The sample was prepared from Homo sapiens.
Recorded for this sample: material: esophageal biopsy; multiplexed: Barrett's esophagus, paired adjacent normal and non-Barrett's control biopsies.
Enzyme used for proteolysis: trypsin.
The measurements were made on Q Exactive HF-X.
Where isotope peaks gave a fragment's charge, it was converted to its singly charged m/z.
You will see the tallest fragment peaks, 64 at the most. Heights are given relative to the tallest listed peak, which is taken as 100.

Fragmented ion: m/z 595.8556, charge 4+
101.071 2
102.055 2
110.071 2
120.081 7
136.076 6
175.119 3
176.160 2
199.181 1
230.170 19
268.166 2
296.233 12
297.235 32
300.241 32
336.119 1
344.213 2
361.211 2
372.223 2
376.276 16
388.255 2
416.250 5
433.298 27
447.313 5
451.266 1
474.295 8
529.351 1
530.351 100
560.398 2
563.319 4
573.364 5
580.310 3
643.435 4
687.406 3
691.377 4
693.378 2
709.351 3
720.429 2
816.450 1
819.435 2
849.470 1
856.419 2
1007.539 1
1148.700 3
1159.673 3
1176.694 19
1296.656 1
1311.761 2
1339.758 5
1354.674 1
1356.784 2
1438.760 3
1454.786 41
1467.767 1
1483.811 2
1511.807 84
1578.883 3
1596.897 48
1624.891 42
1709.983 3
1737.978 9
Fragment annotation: 530.351 (y3+), 1511.807 (b8+), 1596.897 (a9+), 1624.891 (b9+), 1454.786 (b7+), 433.298 (y2+), 1176.694 (b5+), 230.170 (cleaved tag), 376.276 (y1+), 1737.978 (b10+), 120.081 (imm. F), 136.076 (imm. Y), 1339.758 (b6+), 416.250 (b1+), 563.319 (b2+), 691.377 (b3+), 643.435 (y4+), 1709.983 (a10+), 1148.700 (a5+), 1159.673 (b5-NH3+), 268.166 (internal LPG), 1311.761 (a6+), 819.435 (b4+), 388.255 (a1+), 1483.811 (a8+), 693.378 (internal K[TMT6plex]YDG), 101.071 (imm. Q), 336.119 (internal YDG)
Sequence: [TMT6plex]-WFQQK[TMT6plex]YDGIILPGK[TMT6plex] (prob. 0.99)
Precursor mass error: +0.4 ppm
Matched intensity: 76%
Backbone bonds with an ion: 13 of 13
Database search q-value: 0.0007
Protein: Large ribosomal subunit protein uL5 (RPL11, P62913)
Position in protein: 165-178
Species: Homo sapiens
Order not shown by the fragments: none